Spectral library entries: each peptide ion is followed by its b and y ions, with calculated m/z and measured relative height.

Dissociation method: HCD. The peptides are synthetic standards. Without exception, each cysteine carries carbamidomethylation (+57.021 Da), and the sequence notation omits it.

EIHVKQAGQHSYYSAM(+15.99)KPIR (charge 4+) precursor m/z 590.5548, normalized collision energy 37
175.119 18% y1
193.132 7% y3++
240.134 9% b4++
330.697 5% y5++
380.193 38% b3
385.256 100% y3
409.731 4% y7++
479.261 12% b4
491.263 5% y8++
513.351 24% y4
608.315 7% b11++
616.311 10% y10++
660.386 7% y5
684.840 10% y11++
689.847 5% b12++
706.362 5% y18+++
731.423 6% y6
771.378 7% b13++
818.455 11% y7
981.519 7% y8
1144.582 5% y9

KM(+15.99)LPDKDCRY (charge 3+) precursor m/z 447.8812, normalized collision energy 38
182.081 6% y1
195.114 17% b3++
276.138 6% b2
338.182 5% y2
371.171 11% y5++
389.222 9% b3
428.685 5% y6++
477.211 60% y7++
498.213 100% y3
533.753 5% y8++
613.240 59% y4
741.335 33% y5
856.362 31% y6
953.415 44% y7

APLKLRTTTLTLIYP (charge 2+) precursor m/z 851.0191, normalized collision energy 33
116.071 33% y1
169.097 5% b2
279.134 47% y2
548.348 12% b10++
598.872 48% b11++
655.414 100% b12++
711.956 42% b13++
793.487 13% b14++
1095.688 11% b10
1309.820 21% b12
1422.904 32% b13

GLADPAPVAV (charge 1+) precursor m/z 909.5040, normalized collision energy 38
118.086 3% y1
171.113 63% b2
189.123 23% y2
242.150 28% b3
288.192 13% y3
357.177 29% b4
385.245 100% y4
454.230 31% b5
456.282 6% y5
525.267 28% b6
622.320 2% b7
721.388 2% b8

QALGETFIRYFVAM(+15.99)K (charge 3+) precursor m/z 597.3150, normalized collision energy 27
147.113 3% y1
200.103 9% b2
294.148 3% y2
313.187 6% b3
365.185 5% y3
464.254 4% y4
465.747 6% y7++
522.289 6% y8++
595.823 11% y9++
611.322 1% y5
646.347 42% y10++
710.868 19% y11++
739.379 100% y12++
774.385 1% y6
795.921 42% y13++
822.416 1% b14++
831.440 9% y14++

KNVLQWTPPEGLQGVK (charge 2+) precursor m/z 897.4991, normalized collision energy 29
147.113 5% y1
243.145 4% b2
246.181 2% y2
303.203 7% y3
342.214 9% b3
414.235 2% y8++
431.261 5% y4
455.298 10% b4
462.761 1% y9++
544.345 1% y5
583.356 8% b5
601.367 7% y6
625.830 1% b11++
670.354 1% y12++
682.372 1% b12++
730.409 2% y7
746.401 1% b13++
769.436 9% b6
774.912 2% b14++
827.462 8% y8
833.452 1% y15++
870.483 22% b7
924.515 100% y9
967.536 2% b8
1025.563 28% y10
1064.589 1% b9
1193.631 3% b10
1211.642 20% y11
1250.653 1% b11
1339.700 9% y12
1363.737 2% b12
1452.785 7% y13
1491.795 2% b13
1551.853 2% y14
1647.885 1% b15
1665.896 1% y15

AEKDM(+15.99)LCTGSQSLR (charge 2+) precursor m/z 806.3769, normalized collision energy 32
175.119 19% y1
201.087 7% b2
288.203 5% y2
329.182 5% b3
375.235 11% y3
444.209 28% b4
503.294 7% y4
590.326 10% y5
591.244 13% b5
647.347 39% y6
704.328 13% b6
706.337 67% y12++
748.395 48% y7
770.858 8% y13++
864.359 2% b7
908.425 100% y8
1021.510 50% y9
1168.545 21% y10
1237.519 2% b11
1283.572 32% y11